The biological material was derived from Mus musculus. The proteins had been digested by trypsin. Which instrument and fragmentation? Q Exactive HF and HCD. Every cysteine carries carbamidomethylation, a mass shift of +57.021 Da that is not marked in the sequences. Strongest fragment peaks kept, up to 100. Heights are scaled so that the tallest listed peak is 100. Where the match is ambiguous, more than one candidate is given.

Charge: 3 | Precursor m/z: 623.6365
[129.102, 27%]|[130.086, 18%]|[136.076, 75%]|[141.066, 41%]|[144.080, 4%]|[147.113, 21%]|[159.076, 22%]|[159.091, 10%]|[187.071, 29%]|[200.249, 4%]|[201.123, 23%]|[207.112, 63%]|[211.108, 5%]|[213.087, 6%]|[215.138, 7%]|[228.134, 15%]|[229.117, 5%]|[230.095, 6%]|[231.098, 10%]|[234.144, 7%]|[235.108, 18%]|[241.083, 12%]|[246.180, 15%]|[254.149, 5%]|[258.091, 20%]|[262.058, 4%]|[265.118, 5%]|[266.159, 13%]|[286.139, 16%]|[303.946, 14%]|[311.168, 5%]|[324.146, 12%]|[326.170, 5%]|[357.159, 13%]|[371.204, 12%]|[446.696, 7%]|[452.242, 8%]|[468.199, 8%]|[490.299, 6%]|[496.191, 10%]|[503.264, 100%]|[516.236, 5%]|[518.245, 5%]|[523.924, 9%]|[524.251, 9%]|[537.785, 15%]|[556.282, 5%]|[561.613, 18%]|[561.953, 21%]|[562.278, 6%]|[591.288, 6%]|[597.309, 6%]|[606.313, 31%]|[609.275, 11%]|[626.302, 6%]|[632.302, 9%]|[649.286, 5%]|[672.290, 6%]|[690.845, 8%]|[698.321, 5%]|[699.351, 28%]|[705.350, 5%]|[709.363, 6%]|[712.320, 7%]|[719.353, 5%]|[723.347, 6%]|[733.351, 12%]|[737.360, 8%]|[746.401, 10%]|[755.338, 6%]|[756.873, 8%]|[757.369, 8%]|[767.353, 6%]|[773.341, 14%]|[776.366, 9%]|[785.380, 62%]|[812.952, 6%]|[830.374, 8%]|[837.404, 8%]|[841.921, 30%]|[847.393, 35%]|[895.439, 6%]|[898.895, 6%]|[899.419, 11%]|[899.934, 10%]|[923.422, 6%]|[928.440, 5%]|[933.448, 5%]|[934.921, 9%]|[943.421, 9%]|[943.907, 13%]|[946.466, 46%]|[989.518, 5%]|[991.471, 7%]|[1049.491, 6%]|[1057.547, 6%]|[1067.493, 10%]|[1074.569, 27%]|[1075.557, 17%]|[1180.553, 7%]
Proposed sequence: ADLGDWHKVNTEPCVK
Reliability: 99%
Formula: C81H125N23O26S
Theoretical neutral mass: 1867.8887 Da
Explained intensity: 57%
Bond coverage: 14 of 15
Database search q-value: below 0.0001
Protein match: Titin (Ttn, A2ASS6)
Location: 30084-30099
Protein's organism: Mus musculus
Stretches of unproven order: P13-C14
Explained peaks:
129.102	y1-18
130.086	y1-17
147.113	y1
159.076	a2
159.091	immonium W
187.071	b2
201.123	int(DL-28)
213.087	int(TE-18)
229.117	int(DL)
230.095	int(PC-28)
231.098	int(TE)
246.180	y2
258.091	int(PC)
266.159	int(HK)
286.139	int(DLG)
324.146	int(WH)
357.159	int(PCV)
452.242	int(WHK)
496.191	int(GDWH)
503.264	y4
523.924	y13(3+)
537.785	y9(2+)
561.613	y14(3+)
597.309	y10-18(2+)
606.313	y10(2+)
632.302	y5
690.845	y11-17(2+)
699.351	y11(2+)
723.347	b13-18(2+)
733.351	y6
756.873	y12(2+)
757.369	y12(2+) iso1
776.366	y13-18(2+)
785.380	y13(2+)
830.374	y7-17
841.921	y14(2+)
847.393	y7
895.439	a8
899.419	y15(2+)
923.422	b8
928.440	y8-18
946.466	y8
1057.547	y9-17
1074.569	y9